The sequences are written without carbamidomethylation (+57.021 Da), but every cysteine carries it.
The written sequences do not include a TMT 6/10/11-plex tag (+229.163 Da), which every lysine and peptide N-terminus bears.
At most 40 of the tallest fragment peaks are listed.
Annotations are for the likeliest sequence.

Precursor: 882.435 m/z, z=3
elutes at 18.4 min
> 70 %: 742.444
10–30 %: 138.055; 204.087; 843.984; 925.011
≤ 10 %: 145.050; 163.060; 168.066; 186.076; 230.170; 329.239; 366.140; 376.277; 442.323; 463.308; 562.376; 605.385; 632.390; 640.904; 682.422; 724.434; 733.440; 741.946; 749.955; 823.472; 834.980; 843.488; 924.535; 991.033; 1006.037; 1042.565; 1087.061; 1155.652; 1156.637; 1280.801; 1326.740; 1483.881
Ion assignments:
y1 376.277
y2 463.308
y3 562.376
b1 329.239
b2 442.323
b3 605.385
HexNAc fragment 138.055
HexNAc-2H2O 168.066
HexNAc-H2O 186.076
HexNAc 204.087
HexHexNAc 366.140
Y0²⁺ 640.904
Y1²⁺ 742.444
Y2²⁺ 843.984
Y3²⁺ 925.011
Y4²⁺ 1006.037
Y5²⁺ 1087.061
Y0 1280.801
Y1 1483.881
intact tag 230.170
Candidate sequences: {"VLYNVSK carrying about 1362 Da of N-glycan of unsettled composition, taking the precursor as the M+2 isotope peak": "90%"}
Precursor neutral mass: 2644.283 Da

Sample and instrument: The analysed material came from Chlamydomonas reinhardtii. Conditions of this sample: material: extracellular vesicles from culture medium. Digestion was done with trypsin. Fragmentation by HCD; spectra measured on Orbitrap Fusion.